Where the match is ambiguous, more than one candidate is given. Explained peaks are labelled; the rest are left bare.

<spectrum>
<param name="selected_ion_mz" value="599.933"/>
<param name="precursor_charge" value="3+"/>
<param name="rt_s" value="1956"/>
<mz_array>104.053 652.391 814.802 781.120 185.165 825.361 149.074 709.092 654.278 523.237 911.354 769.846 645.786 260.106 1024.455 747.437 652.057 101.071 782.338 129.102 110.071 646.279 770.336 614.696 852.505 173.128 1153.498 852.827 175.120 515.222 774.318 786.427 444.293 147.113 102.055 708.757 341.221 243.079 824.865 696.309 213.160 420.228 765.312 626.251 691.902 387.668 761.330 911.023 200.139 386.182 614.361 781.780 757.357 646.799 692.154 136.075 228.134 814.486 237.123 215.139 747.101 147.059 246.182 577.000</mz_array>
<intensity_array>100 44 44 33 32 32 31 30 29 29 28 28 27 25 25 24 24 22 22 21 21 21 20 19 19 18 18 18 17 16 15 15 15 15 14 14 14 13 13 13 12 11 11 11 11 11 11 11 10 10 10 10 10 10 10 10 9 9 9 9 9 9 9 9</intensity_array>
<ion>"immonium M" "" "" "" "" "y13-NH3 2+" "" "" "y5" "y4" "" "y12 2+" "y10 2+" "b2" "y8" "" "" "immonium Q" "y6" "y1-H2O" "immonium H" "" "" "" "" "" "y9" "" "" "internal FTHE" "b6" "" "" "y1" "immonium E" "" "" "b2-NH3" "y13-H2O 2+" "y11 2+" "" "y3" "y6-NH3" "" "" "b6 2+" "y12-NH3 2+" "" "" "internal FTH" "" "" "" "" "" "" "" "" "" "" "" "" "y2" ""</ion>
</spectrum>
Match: MQFTHEIEQMCC(+71.04)VK 0.90
Modifications: propionamide on C12; Calculated mass: 1796.7718 Da; Explained intensity: 46%; Backbone bonds with an ion: 11 of 13; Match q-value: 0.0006; Source protein: NIF system FeS cluster assembly NifU N-terminal domain-containing protein (Amuc_1902, B2UNK0); Species: Akkermansia muciniphila; Observed mass: 1796.777 Da; Stretches of unproven order: M1-Q2, I7-E8

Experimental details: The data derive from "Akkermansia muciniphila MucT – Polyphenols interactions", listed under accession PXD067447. The sample was taken from Akkermansia muciniphila ATCC BAA-835. Experimental condition: strain: MucT (ATCC BAA-835); material: cells; medium: basal medium; treatment: vehicle control; time: 21 h. The enzyme used for digestion was trypsin. These are HCD spectra acquired on Orbitrap Exploris 480.